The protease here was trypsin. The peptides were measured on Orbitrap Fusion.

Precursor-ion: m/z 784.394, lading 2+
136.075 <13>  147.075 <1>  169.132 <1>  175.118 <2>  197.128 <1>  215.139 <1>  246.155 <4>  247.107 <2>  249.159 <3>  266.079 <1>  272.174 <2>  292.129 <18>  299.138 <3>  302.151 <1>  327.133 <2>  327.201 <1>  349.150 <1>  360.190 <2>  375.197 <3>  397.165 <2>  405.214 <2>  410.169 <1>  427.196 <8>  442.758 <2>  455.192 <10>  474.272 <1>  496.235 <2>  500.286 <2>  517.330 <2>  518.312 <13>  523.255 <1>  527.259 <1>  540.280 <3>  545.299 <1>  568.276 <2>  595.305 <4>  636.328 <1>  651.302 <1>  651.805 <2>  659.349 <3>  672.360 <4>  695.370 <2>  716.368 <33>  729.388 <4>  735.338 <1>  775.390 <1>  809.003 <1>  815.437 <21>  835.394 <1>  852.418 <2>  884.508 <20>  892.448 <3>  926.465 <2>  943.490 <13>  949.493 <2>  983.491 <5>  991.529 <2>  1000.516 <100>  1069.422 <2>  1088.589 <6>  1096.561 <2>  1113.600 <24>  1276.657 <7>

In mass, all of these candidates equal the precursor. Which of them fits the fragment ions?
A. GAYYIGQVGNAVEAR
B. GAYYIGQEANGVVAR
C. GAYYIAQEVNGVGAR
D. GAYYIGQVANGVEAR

A
How many b and y ions match? 16 for A, 10 for B, 8 for C and 14 for D.

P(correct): 99%
Assignments: 136.075 -> immonium Y; 175.118 -> y1; 246.155 -> y2; 292.129 -> b3; 299.138 -> int. YY-CO; 327.133 -> int. YY; 375.197 -> y3; 427.196 -> a4; 455.192 -> b4; 474.272 -> y4; 540.280 -> a5; 545.299 -> y5; 568.276 -> b5; 659.349 -> y6; 716.368 -> y7; 735.338 -> b7-H2O; 775.390 -> p-H2O^2+; 815.437 -> y8; 835.394 -> b8-NH3; 852.418 -> b8; 926.465 -> y9-NH3; 943.490 -> y9; 983.491 -> y10-NH3; 1000.516 -> y10; 1096.561 -> y11-NH3; 1113.600 -> y11; 1276.657 -> y12